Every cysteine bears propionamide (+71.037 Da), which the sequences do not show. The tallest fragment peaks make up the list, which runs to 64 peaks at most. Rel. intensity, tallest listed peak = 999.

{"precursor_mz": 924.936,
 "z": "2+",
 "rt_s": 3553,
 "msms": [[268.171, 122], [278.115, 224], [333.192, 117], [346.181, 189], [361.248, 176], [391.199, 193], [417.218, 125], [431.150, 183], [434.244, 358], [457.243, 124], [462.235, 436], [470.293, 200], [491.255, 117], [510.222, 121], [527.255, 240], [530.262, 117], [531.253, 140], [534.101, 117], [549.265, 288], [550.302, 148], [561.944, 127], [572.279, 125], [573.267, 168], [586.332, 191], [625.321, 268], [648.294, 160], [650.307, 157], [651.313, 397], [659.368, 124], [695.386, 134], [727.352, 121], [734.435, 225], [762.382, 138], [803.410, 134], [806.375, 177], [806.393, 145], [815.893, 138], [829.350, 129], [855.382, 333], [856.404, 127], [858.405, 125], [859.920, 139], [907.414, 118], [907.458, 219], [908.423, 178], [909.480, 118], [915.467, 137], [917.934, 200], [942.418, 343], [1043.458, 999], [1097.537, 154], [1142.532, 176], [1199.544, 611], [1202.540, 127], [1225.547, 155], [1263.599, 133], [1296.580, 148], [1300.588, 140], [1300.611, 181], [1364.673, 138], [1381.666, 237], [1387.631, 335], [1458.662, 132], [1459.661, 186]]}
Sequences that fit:
1. GYGLASTGVTSGCYQWK	99%
Modifications: only the fixed ones
Molecular formula: C82H121N21O26S
Theoretical neutral mass: 1847.8512 Da
Explained intensity: 43%
Bonds covered: 11 of 16
From protein: Probable E3 ubiquitin-protein ligase HERC1 (HERC1, Q15751)
Protein positions: 2059-2075
Organism: Homo sapiens
Observed mass: 1847.857 Da
Fragment matches: 333.192 y2, 855.382 y6, 942.418 y7, 1043.458 y8, 1142.532 y9, 1199.544 y10, 1300.588 y11, 1387.631 y12, 1458.662 y13, 278.115 b3, 391.199 b4, 462.235 b5, 549.265 b6, 650.307 b7, 806.393 b9, 907.458 b10, 1225.547 b13, 806.375 y15-NH3^2+, 531.253 b6-H2O, 1459.661 y13 13C

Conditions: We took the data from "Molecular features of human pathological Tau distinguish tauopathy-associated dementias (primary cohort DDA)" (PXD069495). In terms of species, the sample is from Homo sapiens. The proteins were cleaved with trypsin. Instrument | timsTOF Pro.